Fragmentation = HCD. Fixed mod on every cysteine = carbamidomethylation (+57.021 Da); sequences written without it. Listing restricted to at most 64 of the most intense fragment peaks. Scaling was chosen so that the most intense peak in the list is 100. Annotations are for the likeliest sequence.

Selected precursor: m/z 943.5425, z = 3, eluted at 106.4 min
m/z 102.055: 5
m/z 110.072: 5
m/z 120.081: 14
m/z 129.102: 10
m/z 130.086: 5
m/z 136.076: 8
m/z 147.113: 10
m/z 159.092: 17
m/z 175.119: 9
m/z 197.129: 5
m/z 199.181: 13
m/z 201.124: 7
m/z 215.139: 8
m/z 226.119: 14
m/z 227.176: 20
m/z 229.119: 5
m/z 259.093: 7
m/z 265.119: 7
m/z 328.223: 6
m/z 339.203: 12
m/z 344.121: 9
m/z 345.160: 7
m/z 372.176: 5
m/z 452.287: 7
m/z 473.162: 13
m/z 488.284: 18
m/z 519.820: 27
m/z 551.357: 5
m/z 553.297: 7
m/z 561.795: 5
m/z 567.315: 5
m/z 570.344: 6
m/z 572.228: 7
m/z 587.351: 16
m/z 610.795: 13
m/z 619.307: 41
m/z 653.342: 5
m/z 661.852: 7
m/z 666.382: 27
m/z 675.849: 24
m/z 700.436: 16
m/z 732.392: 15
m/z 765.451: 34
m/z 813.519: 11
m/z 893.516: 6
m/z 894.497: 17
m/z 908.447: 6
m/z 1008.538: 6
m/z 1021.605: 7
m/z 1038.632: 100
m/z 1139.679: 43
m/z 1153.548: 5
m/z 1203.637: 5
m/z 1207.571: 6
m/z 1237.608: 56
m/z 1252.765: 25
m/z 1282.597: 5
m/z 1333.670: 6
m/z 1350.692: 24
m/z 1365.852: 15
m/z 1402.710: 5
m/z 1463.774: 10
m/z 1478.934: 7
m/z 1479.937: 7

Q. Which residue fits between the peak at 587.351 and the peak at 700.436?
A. The spacing of 113.085 matches leucine or isoleucine (L/I), whose residue mass is 113.084.

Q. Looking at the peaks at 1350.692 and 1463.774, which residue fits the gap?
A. The gap comes to 113.082. The residue that fits is leucine or isoleucine (L/I), residue mass 113.084.

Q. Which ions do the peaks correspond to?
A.
147.113	y1
488.284	y4
587.351	y5
700.436	y6
813.519	y7
1038.632	y9
519.820	y9++
1139.679	y10
570.344	y10++
1252.765	y11
1365.852	y12
1478.934	y13
197.129	b2
553.297	b5
666.382	b6
765.451	b7
894.497	b8
1008.538	b9
1237.608	b11
1350.692	b12
1463.774	b13
129.102	y1-H2O
130.086	y1-NH3
1021.605	y9-NH3
1333.670	b12-NH3
199.181	internal II-CO
201.124	internal VE-CO
215.139	internal LT
226.119	internal PQ
227.176	internal II
229.119	internal VE
328.223	internal ILT
339.203	internal PQI
344.121	internal NND
452.287	internal PQIL
473.162	internal ENND
551.357	internal PQILV
567.315	internal PVEQI
102.055	immonium E
1479.937	y13 13C

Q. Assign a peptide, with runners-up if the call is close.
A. VPVEQIVENNDIIILTPQILVNNLK
Confidence: 95%

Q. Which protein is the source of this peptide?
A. Antiviral innate immune response receptor RIG-I (RIGI, O95786), residues 332 to 356.

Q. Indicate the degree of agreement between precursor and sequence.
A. Theoretical m/z 943.5426; mass error -0.1 ppm.